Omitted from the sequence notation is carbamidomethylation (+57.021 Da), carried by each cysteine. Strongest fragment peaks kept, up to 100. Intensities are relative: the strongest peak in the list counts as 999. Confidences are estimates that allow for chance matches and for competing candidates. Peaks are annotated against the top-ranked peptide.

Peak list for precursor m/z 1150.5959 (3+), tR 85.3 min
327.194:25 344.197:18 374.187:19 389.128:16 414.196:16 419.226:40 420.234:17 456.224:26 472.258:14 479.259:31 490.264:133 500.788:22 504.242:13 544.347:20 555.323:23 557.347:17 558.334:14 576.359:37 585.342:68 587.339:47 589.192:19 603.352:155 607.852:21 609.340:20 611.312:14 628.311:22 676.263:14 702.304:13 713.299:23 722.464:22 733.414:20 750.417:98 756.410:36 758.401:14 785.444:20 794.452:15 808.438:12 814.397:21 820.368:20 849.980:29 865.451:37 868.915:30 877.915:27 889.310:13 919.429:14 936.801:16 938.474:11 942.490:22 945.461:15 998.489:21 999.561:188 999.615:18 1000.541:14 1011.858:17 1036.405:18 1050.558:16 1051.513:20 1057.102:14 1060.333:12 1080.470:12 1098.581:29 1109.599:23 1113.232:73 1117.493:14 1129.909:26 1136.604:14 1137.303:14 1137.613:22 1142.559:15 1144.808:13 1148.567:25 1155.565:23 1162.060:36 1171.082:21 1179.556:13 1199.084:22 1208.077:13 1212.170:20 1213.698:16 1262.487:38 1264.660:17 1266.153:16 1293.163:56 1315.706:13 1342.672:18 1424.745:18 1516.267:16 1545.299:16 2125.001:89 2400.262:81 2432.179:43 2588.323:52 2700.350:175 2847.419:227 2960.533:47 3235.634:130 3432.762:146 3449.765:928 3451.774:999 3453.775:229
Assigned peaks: y5 at 544.347, y9 at 999.561, y11 +TI at 1213.698, y15 2+ at 849.980, y22 at 2400.262, y23 2+ +Q at 1264.660, y24 2+ +G at 1293.163, y25 +D at 2700.350, y26 +F at 2847.419, y27 +L at 2960.533, y28 2+ +A at 1516.267, y30 +FG at 3235.634, b4 at 419.226, b5 +A at 490.264, b6 +L at 603.352, b7 +F at 750.417, b8 +D at 865.451, b11 +GQE at 1179.556, y20-H2O 2+ at 1098.581, b3-H2O at 344.197, b5-H2O at 472.258, b6-H2O at 585.342, precursor at 3449.765, EGSD internal at 389.128, PQVM internal at 456.224, PQVMTA internal at 628.311
Peptide call: LTFGALFDGQEGSDEAILQMLTIPQVMTAKPK
Certainty: fairly high
Other possibilities: none
Mods: none | Chemical formula: C154H249N37O48S2 | Monoisotopic mass: 3448.7622 Da | Mass error: +1.1 ppm | Bonds covered: 13 of 31 | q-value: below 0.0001 | Stretches of unproven order: L1-T2, F3-G4, G12-I17, L18-L21, T22-I23, P24-M27, T28-K32

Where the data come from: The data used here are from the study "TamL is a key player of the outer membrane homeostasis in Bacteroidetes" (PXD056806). The specimen is from Flavobacterium johnsoniae. Conditions of this sample: medium: CYE medium. The peptides result from digestion with trypsin. Run on timsTOF Pro.